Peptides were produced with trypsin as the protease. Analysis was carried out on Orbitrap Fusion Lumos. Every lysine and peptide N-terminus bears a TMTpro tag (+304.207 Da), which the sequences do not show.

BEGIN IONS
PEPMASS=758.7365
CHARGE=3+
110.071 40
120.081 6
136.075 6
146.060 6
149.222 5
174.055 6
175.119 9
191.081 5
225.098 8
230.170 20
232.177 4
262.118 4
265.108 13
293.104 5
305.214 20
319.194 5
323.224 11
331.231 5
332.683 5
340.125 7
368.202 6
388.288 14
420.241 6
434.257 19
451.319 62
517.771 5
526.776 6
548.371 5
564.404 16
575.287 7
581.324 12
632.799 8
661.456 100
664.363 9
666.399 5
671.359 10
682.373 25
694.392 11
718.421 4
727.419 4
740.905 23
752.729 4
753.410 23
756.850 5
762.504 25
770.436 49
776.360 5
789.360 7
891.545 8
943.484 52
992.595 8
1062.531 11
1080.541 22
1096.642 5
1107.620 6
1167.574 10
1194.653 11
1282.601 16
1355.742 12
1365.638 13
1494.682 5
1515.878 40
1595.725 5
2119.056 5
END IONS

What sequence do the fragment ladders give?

The precursor at m/z 758.7365 with charge 3+ has a neutral mass of 2273.188 Da.

y series, C-terminal end first, starting from the mass of water plus a proton (19.018):
y1 451.319: +432.301 = K(+304.21)
y2 564.404: +113.085 = L/I
y3 661.456: +97.052 = P
y4 762.504: +101.048 = T
y5 891.545: +129.041 = E
y6 992.595: +101.050 = T
y7 1107.620: +115.025 = D
y8 1194.653: +87.033 = S
Delta mass, final y ion to intact peptide (MH+): 1079.54 = a gap (residues unknown)

With a proton (1.007) as the starting point, the b ladder from the N-terminus reads:
b1 434.257: +433.250 = E with the terminal +304.21
b2 581.324: +147.067 = F
b3 682.373: +101.049 = T
b4 753.410: +71.037 = A
b5 943.484: +190.074 = W(+3.99)
b6 1080.541: +137.057 = H
b7 1167.574: +87.033 = S
b8 1282.601: +115.027 = D

The matched sequence, EFTAW[Trp->Kynurenin]HSDTETPLK, has a theoretical mass of 2273.183 Da. Telling L from I takes more than these masses.

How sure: 90%
Fragment matches:
m/z 451.319: y1
m/z 564.404: y2
m/z 661.456: y3
m/z 331.231: y3++
m/z 762.504: y4
m/z 891.545: y5
m/z 992.595: y6
m/z 1107.620: y7
m/z 1194.653: y8
m/z 434.257: b1
m/z 581.324: b2
m/z 682.373: b3
m/z 753.410: b4
m/z 943.484: b5
m/z 1080.541: b6
m/z 1167.574: b7
m/z 1282.601: b8
m/z 756.850: b10++
m/z 664.363: b3-H2O
m/z 1062.531: b6-H2O
m/z 575.287: b7-H2O++
m/z 632.799: b8-H2O++
m/z 1365.638: b9-H2O
m/z 1494.682: b10-H2O
m/z 1595.725: b11-H2O
m/z 752.729: p-H2O+++
m/z 225.098: int. HS
m/z 262.118: int. AW[Trp->Kynurenin]
m/z 340.125: int. HSD
m/z 110.071: imm(H)
m/z 120.081: imm(F)
m/z 305.214: whole tag